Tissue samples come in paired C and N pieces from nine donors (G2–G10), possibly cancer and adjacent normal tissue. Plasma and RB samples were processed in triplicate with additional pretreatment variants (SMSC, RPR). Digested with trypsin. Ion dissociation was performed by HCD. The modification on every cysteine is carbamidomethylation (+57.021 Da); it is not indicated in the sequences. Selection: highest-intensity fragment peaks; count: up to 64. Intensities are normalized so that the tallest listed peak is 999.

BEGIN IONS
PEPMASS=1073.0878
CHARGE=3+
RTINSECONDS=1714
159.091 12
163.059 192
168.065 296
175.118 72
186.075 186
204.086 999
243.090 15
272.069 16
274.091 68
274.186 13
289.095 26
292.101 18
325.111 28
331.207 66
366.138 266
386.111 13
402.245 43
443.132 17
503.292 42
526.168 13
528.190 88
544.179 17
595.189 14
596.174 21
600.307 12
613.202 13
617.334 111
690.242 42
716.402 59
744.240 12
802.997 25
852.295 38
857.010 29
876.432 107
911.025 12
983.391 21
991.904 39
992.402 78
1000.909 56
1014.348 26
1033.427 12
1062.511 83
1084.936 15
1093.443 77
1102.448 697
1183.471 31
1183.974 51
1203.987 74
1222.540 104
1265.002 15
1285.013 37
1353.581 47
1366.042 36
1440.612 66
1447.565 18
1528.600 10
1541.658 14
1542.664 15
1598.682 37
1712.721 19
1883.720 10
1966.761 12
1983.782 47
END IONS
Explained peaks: [(159.091, "imm. W"), (168.065, "HexNAc-2H2O oxonium"), (175.118, "y(1)"), (186.075, "HexNAc-H2O oxonium"), (204.086, "HexNAc oxonium"), (272.069, "b(2)-17"), (274.186, "y(2)"), (289.095, "b(2)"), (331.207, "y(3)"), (366.138, "HexHexNAc oxonium"), (386.111, "b(3)-17"), (402.245, "y(4)"), (443.132, "b(4)-17"), (503.292, "y(5)"), (528.190, "Hex2HexNAc oxonium"), (544.179, "b(5)-17"), (600.307, "y(6)-17"), (617.334, "y(6)"), (716.402, "y(7)"), (802.997, "Y2^3+"), (857.010, "Y3^3+"), (876.432, "y(8)"), (911.025, "Y4^3+"), (1000.909, "Y0^2+"), (1062.511, "y(9)"), (1102.448, "Y1^2+"), (1203.987, "Y2^2+"), (1222.540, "y(10)"), (1285.013, "Y3^2+"), (1353.581, "y(11)"), (1366.042, "Y4^2+"), (1440.612, "y(12)"), (1541.658, "y(13)"), (1542.664, "y(13) iso1"), (1598.682, "y(14)"), (1712.721, "y(15)")]
Proposed sequence: QCNGTSMCWCVNTAGVR plus an N-glycan near 1216 Da; its composition is open (confidence 90%)